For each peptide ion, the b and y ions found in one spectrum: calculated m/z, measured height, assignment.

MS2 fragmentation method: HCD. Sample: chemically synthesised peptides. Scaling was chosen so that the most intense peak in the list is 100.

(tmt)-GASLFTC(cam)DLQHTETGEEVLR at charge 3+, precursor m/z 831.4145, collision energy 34
120.081 ... 18 (imm. F)
175.119 ... 34 (y1)
358.229 ... 6 (b2)
387.271 ... 16 (y3)
445.261 ... 18 (b3)
516.314 ... 16 (y4)
558.345 ... 47 (b4)
585.791 ... 27 (y10^2)
702.378 ... 24 (y6)
705.413 ... 60 (b5)
730.364 ... 8 (b11^2)
780.888 ... 7 (b12^2)
803.426 ... 44 (y7)
806.461 ... 28 (b6)
932.468 ... 40 (y8)
966.492 ... 8 (b7)
1033.516 ... 100 (y9)
1081.519 ... 88 (b8)
1170.575 ... 62 (y10)
1194.603 ... 28 (b9)
1298.634 ... 19 (y11)
1322.661 ... 35 (b10)

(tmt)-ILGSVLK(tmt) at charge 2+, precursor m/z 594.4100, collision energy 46
343.254 ... 100 (b1)
376.276 ... 75 (y1)
456.338 ... 33 (b2)
489.360 ... 48 (y2)
513.360 ... 34 (b3)
588.428 ... 15 (y3)
600.392 ... 69 (b4)
675.460 ... 12 (y4)
699.460 ... 25 (b5)
732.482 ... 32 (y5)
812.544 ... 8 (b6)
845.566 ... 30 (y6)

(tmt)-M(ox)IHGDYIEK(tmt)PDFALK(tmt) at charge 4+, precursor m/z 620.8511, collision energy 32
245.184 ... 2 (y2^2)
314.178 ... 26 (b3^2)
342.689 ... 14 (b4^2)
376.276 ... 44 (y1)
377.206 ... 5 (b1)
400.202 ... 72 (b5^2)
460.276 ... 15 (y6^2)
481.734 ... 60 (b6^2)
489.360 ... 35 (y2)
490.290 ... 13 (b2)
521.286 ... 65 (b9^3)
538.276 ... 11 (b7^2)
560.397 ... 22 (y3)
591.980 ... 29 (b11^3)
602.797 ... 14 (b8^2)
627.349 ... 10 (b3)
638.905 ... 41 (y7^2)
641.003 ... 8 (b12^3)
664.372 ... 3 (y13^3)
664.682 ... 13 (b13^3)
703.426 ... 100 (y8^2)
707.465 ... 40 (y4)
759.968 ... 44 (y9^2)
781.426 ... 20 (b9^2)
799.397 ... 6 (b5)
822.492 ... 7 (y5)
841.500 ... 40 (y10^2)
887.466 ... 4 (b11^2)
899.014 ... 19 (y11^2)
919.545 ... 64 (y6)
927.524 ... 51 (y12^2)
962.460 ... 5 (b6)
996.519 ... 3 (b13^2)

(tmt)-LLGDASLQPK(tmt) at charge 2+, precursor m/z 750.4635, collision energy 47
343.254 ... 84 (b1)
376.276 ... 34 (y1)
456.338 ... 25 (b2)
473.328 ... 100 (y2)
513.360 ... 9 (b3)
601.387 ... 3 (y3)
628.387 ... 61 (b4)
699.424 ... 21 (b5)
714.471 ... 2 (y4)
786.456 ... 28 (b6)
801.503 ... 1 (y5)
872.540 ... 2 (y6)
899.540 ... 5 (b7)
1027.599 ... 4 (b8)

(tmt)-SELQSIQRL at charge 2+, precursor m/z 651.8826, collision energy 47
132.102 ... 5 (y1)
288.203 ... 12 (y2)
317.202 ... 31 (b1)
416.262 ... 13 (y3)
446.245 ... 100 (b2)
529.346 ... 4 (y4)
559.329 ... 61 (b3)
586.335 ... 2 (b8^2)
616.378 ... 5 (y5)
687.387 ... 54 (b4)
744.436 ... 16 (y6)
774.419 ... 35 (b5)
857.520 ... 6 (y7)
887.504 ... 3 (b6)
986.563 ... 3 (y8)

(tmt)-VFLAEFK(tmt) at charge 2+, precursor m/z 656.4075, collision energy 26
329.239 ... 92 (b1)
376.276 ... 28 (y1)
476.307 ... 52 (b2)
523.344 ... 46 (y2)
589.391 ... 55 (b3)
652.387 ... 37 (y3)
660.428 ... 32 (b4)
723.424 ... 71 (y4)
789.471 ... 35 (b5)
836.508 ... 41 (y5)
936.539 ... 15 (b6)
983.576 ... 100 (y6)

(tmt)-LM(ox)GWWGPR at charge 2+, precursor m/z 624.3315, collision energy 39
175.119 ... 39 (y1)
272.172 ... 23 (y2)
329.193 ... 36 (y3)
343.254 ... 100 (b1)
490.290 ... 10 (b2)
515.273 ... 22 (y4)
547.311 ... 14 (b3)
701.352 ... 9 (y5)
733.390 ... 26 (b4)
758.373 ... 53 (y6)
905.409 ... 5 (y7)
919.470 ... 9 (b5)
976.491 ... 10 (b6)